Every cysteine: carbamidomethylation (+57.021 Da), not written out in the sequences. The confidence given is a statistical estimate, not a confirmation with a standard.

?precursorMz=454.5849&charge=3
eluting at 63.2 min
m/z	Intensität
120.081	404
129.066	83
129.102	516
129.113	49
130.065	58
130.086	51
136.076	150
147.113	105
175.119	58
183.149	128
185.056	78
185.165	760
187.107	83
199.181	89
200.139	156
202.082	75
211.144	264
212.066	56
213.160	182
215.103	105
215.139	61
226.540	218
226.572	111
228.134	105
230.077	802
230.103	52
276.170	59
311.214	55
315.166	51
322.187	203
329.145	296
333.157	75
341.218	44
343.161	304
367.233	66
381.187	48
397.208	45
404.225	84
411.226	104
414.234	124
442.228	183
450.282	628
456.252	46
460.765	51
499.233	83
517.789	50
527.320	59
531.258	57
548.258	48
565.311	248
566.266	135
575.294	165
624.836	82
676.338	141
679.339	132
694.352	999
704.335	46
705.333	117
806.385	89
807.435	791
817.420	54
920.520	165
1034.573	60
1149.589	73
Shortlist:
#1 IVDNLIEDFRK (prob. 0.99)
Mods: none
Formula: C61H100N16O19
Calculated mass: 1360.7351 Da
Precursor error: -1.6 ppm
Explained intensity: 73%
From protein: Uncharacterized protein (Ferpe_1543, H9UDL7)
Position in protein: 93-103
Protein's organism: Fervidobacterium pennivorans
Order taken from the database: F9-R10
Peak identities:
* 120.081 = immonium F
* 129.102 = y1-H2O
* 129.113 = immonium R
* 130.086 = y1-NH3
* 147.113 = y1
* 185.165 = a2
* 187.107 = VD-CO internal
* 200.139 = NL-CO internal
* 202.082 = DN-CO internal
* 213.160 = b2
* 215.103 = VD internal
* 228.134 = NL internal
* 230.077 = DN internal
* 329.145 = VDN internal
* 341.218 = NLI internal
* 343.161 = DNL internal
* 404.225 = y6 2+
* 414.234 = a4
* 442.228 = b4
* 450.282 = y3
* 460.765 = y7 2+
* 517.789 = y8 2+
* 565.311 = y4
* 575.294 = y9 2+
* 624.836 = y10 2+
* 676.338 = y5-H2O
* 694.352 = y5
* 807.435 = y6
* 920.520 = y7
* 1034.573 = y8
* 1149.589 = y9

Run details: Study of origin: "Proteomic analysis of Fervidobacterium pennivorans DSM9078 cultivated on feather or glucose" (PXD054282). The origin of the sample is Fervidobacterium pennivorans DSM 9078. Conditions of this sample: strain: DSM 9078; genome: CP003260. Cleaved with trypsin. The data come from Orbitrap Exploris 480.